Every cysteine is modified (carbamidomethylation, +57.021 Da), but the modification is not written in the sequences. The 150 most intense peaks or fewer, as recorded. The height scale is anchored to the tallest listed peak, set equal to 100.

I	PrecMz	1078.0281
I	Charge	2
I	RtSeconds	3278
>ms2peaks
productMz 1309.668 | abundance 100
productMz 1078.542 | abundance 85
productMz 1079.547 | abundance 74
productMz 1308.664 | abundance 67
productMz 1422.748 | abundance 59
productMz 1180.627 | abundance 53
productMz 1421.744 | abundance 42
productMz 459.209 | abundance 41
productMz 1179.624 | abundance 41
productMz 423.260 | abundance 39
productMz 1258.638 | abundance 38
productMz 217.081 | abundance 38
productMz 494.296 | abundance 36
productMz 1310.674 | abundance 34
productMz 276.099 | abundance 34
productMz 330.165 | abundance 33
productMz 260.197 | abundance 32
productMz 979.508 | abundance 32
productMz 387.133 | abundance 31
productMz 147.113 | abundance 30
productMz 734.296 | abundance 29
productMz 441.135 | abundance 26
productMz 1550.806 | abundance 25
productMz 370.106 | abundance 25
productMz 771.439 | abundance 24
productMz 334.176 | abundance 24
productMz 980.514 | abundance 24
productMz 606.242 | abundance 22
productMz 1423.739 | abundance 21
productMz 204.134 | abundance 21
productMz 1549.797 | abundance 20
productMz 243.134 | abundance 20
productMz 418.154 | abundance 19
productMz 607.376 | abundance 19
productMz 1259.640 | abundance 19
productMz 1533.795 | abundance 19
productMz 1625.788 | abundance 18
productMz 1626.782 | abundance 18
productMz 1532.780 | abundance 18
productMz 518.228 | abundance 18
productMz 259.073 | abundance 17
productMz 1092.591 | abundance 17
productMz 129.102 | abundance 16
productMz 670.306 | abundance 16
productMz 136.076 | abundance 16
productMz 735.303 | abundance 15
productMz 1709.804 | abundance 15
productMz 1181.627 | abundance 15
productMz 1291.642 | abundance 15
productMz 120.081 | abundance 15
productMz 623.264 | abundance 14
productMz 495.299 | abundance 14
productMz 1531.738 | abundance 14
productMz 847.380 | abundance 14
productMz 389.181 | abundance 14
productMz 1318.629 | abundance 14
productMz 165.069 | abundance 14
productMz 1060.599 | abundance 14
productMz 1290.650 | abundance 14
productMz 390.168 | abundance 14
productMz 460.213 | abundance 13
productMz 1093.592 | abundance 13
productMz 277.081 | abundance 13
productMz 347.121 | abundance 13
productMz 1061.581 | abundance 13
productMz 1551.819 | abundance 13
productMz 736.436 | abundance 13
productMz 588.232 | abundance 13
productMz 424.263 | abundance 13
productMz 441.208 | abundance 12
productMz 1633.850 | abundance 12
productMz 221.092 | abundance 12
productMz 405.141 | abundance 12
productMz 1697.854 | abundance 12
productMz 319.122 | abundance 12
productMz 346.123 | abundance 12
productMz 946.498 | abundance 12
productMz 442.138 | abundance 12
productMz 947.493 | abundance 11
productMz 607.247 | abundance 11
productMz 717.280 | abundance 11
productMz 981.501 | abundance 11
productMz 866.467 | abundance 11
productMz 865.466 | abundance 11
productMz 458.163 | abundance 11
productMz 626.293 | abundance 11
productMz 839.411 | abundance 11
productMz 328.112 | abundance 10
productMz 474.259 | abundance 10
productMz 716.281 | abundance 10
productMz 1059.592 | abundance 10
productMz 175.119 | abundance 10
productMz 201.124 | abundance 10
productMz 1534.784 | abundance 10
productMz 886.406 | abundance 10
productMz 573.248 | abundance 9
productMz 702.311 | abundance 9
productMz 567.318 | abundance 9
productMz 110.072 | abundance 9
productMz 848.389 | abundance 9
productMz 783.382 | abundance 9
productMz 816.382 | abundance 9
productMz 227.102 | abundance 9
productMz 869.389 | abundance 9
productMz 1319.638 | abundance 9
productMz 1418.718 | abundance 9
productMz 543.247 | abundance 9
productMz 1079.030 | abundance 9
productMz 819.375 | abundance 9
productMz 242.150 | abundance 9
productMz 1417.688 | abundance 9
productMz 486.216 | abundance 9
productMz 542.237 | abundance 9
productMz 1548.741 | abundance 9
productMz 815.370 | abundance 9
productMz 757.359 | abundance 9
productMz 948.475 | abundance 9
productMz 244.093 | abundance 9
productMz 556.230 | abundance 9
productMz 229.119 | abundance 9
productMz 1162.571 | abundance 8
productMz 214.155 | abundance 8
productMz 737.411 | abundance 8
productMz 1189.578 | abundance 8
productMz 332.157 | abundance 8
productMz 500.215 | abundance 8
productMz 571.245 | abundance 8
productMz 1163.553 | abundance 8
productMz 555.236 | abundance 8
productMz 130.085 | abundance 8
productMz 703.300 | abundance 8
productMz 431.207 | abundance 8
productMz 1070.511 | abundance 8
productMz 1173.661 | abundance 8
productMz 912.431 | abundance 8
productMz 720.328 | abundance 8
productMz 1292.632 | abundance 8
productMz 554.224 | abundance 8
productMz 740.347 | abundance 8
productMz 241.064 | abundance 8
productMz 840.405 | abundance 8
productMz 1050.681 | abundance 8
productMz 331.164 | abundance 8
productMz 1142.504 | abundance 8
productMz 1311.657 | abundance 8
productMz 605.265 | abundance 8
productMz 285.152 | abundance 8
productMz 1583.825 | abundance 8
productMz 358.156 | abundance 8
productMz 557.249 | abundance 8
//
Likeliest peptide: TDLEM[+15.9949]QIESLNEELAYLK
Certainty: 99%
PTMs: oxidation on M5
Molecular formula: C93H151N21O35S
Bond coverage: 15 of 17
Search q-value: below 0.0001
Precursor neutral mass: 2154.042 Da
Residues whose order the peaks leave open: T1-D2
Assigned peaks:
- 147.113: y1
- 260.197: y2
- 423.260: y3
- 494.296: y4
- 607.376: y5
- 865.466: y7
- 979.508: y8
- 1092.591: y9
- 1179.624: y10
- 1308.664: y11
- 1421.744: y12
- 1549.797: y13
- 217.081: b2
- 330.165: b3
- 459.209: b4
- 606.242: b5
- 734.296: b6
- 847.380: b7
- 129.102: y1-H2O
- 130.085: y1-NH3
- 1290.650: y11-H2O
- 1291.642: y11-NH3
- 1532.780: y13-NH3
- 588.232: b5-H2O
- 670.306: b6-CH4SO
- 716.281: b6-H2O
- 717.280: b6-NH3
- 783.382: b7-CH4SO
- 912.431: b8-CH4SO
- 387.133: internal EM[+15.9949]Q-H2O
- 390.168: internal LEM[+15.9949]
- 405.141: internal EM[+15.9949]Q
- 486.216: internal LNEE
- 518.228: internal LEM[+15.9949]Q
- 136.076: imm. Y
- 424.263: y3 isotope
- 460.213: b4 isotope
- 495.299: y4 isotope
- 607.247: b5 isotope
- 735.303: b6 isotope
- 848.389: b7 isotope
- 866.467: y7 isotope
- 980.514: y8 isotope
- 1093.592: y9 isotope
- 1180.627: y10 isotope
- 1181.627: y10 2nd isotope
- 1309.668: y11 isotope
- 1310.674: y11 2nd isotope
- 1422.748: y12 isotope
- 1533.795: y13-NH3 isotope
- 1550.806: y13 isotope
- 1551.819: y13 2nd isotope

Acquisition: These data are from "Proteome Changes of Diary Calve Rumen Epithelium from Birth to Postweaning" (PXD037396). Sample organism: Bos taurus. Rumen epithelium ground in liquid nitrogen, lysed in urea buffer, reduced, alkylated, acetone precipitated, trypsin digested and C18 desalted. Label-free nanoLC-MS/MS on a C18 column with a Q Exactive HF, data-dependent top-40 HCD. For digestion, trypsin was used. Instrument and fragmentation method: Q Exactive HF, HCD.